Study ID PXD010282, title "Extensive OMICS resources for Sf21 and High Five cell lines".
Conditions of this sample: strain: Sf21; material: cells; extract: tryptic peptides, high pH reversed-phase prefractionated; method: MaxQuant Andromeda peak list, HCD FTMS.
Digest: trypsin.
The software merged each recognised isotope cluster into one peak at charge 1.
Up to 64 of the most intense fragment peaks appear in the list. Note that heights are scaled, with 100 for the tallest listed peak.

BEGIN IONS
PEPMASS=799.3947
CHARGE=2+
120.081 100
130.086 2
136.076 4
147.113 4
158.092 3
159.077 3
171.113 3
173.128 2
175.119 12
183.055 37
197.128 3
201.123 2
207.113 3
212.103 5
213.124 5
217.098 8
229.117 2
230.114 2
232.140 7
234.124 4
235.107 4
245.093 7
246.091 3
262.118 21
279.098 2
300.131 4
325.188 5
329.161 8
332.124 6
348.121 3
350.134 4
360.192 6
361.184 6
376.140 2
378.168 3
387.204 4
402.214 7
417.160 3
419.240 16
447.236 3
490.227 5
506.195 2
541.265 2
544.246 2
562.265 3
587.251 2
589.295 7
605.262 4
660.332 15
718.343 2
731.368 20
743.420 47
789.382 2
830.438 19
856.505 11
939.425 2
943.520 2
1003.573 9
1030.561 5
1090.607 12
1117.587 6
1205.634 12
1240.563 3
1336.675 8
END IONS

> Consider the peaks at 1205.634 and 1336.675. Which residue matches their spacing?
Difference 131.041, in line with methionine (M) (residue mass 131.040).

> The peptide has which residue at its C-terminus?
The residue is arginine (R).

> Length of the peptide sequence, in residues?
13 residues long.

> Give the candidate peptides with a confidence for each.
FNMDSFLPNIPFR
Estimated confidence: confident, 99%

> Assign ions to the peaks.
175.119 (y1); 419.240 (y3); 743.420 (y6); 856.505 (y7); 1003.573 (y8); 1090.607 (y9); 1205.634 (y10); 1336.675 (y11); 262.118 (b2); 158.092 (y1-NH3); 402.214 (y3-NH3); 660.332 (y11-NH3²⁺); 245.093 (b2-NH3); 234.124 (a2); 207.113 (int SF-CO); 212.103 (int PN); 217.098 (int SF-H2O); 235.107 (int SF); 246.091 (int NM); 325.188 (int LPN); 332.124 (int DSF-H2O); 350.134 (int DSF); 120.081 (F immonium)

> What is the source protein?
SFRICE_024866 (SFRICE_024866, A0A2H1VTF8, Spodoptera frugiperda), residues 229 to 241.

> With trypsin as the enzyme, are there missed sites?
No, none.